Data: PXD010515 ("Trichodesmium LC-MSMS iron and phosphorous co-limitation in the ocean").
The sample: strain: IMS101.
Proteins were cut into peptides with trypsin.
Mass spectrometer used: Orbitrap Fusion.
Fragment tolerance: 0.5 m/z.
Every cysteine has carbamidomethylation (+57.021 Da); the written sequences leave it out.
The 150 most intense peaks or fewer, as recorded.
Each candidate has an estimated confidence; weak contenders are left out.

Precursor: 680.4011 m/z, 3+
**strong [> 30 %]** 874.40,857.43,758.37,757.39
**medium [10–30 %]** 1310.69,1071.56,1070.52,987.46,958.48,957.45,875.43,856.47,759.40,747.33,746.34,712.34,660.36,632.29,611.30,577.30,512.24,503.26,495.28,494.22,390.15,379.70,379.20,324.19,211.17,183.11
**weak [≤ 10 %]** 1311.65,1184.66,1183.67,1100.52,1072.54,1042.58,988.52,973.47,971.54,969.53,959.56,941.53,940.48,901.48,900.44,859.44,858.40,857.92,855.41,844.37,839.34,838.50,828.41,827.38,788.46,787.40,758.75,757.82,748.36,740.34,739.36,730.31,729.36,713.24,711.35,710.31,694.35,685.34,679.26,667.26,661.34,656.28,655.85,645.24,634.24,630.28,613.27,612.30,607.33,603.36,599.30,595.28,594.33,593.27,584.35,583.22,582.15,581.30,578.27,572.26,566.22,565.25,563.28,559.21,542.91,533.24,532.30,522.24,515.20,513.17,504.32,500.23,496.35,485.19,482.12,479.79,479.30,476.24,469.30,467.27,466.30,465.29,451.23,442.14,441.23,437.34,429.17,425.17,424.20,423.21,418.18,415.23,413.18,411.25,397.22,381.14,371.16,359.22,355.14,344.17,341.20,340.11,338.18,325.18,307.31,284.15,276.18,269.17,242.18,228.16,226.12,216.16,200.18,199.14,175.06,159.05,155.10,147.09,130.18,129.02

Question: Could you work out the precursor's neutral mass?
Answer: Taking the proton mass 1.00728 off the m/z and then multiplying by 3 gives 2038.181 Da.

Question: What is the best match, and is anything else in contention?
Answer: SKFDVPILGLIVPGANTAVK [99%]

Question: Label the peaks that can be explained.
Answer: y(1)+ at 147.09, b(2)+ at 216.16, y(8)++ at 379.20, y(4)+ at 418.18, y(5)+ at 532.30, b(5)-H2O+ at 559.21, b(5)+ at 577.30, b(5)+ isotope at 578.27, y(6)+ at 603.36, b(6)-H2O+ at 656.28, y(7)+ at 660.36, y(7)+ isotope at 661.34, y(8)-H2O+ at 739.36, y(8)+ at 757.39, b(7)+ at 787.40, y(9)+ at 856.47, b(8)+ at 900.44, b(9)+ at 957.45, b(9)+ isotope at 958.48, y(10)+ at 969.53, b(10)+ at 1070.52, b(11)+ at 1183.67, b(11)+ isotope at 1184.66

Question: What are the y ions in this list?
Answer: y1, y4, y5, y6, y7, y8, y9 and y10.